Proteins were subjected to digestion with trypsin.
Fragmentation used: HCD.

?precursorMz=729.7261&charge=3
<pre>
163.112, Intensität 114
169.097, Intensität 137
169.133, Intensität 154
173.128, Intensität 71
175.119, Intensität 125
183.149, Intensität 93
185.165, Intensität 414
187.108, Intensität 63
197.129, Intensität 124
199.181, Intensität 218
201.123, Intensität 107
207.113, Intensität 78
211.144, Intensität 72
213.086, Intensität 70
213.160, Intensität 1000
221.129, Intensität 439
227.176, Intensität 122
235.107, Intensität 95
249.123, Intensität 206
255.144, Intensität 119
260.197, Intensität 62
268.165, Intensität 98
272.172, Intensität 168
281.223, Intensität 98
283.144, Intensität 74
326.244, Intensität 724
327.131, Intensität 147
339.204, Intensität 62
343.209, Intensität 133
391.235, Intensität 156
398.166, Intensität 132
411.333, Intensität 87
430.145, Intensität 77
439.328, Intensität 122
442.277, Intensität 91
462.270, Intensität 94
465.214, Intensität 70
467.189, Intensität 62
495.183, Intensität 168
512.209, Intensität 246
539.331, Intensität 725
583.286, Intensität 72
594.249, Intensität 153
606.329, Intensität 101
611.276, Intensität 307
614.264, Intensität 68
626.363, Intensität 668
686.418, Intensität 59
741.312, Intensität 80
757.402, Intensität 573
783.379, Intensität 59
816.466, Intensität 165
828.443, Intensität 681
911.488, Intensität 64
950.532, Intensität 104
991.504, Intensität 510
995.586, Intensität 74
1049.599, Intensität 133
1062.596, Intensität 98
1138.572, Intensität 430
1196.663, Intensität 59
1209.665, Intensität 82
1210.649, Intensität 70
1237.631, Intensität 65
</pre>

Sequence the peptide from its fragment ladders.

Precursor at m/z 729.7261 and 3+, hence neutral mass 2186.156 Da.

The y series goes from the C-terminus, and its starting value is water plus a proton (19.018):
y1 175.119: +156.101 = R
y2 272.172: +97.053 = P
y3 343.209: +71.037 = A
y4 442.277: +99.068 = V
y5 539.331: +97.054 = P
y6 626.363: +87.032 = S
y7 757.402: +131.039 = M
y8 828.443: +71.041 = A
y9 991.504: +163.061 = Y
y10 1138.572: +147.068 = F
y11 1237.631: +99.059 = V
Remaining mass between the last y ion and MH+: 949.53 = a stretch that the mass alone does not identify

We read the b series from the N-terminus, starting from a proton (1.007):
b2 213.160: +212.153 = a gap that fits L/I + V (order open)
b3 326.244: +113.084 = L/I
b4 439.328: +113.084 = L/I
b ion 950.532: +511.204 = a stretch that the mass alone does not identify
b ion 1049.599: +99.067 = V
b ion 1196.663: +147.064 = F

The steps fix <gap 212.153>LL<gap 511.204>VFYAMSPVAPR, where a mass stands for residues that they leave open. Read L as L or I.

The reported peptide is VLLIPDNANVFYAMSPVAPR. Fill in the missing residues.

VL weighs 212.152, for the gap of 212.153.
PDNAN weighs 511.203, for the gap of 511.204.
The whole peptide comes to 2186.156 Da, against 2186.156 measured.

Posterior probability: 0.99
Interpreted peaks: 169.097 internal AP, 169.133 internal PV-CO, 175.119 y1, 183.149 internal IP-CO, 185.165 a2, 197.129 internal PV, 199.181 internal LL-CO, 207.113 internal YA-CO, 211.144 internal IP, 213.086 internal PD, 213.160 b2, 227.176 internal LL, 235.107 internal YA, 255.144 y2-NH3, 268.165 internal PVA, 272.172 y2, 326.244 b3, 327.131 internal PDN, 343.209 y3, 398.166 internal PDNA, 411.333 a4, 439.328 b4, 442.277 y4, 512.209 internal PDNAN, 539.331 y5, 611.276 internal PDNANV, 626.363 y6, 757.402 y7, 828.443 y8, 950.532 b9, 991.504 y9, 1049.599 b10, 1138.572 y10, 1196.663 b11, 1237.631 y11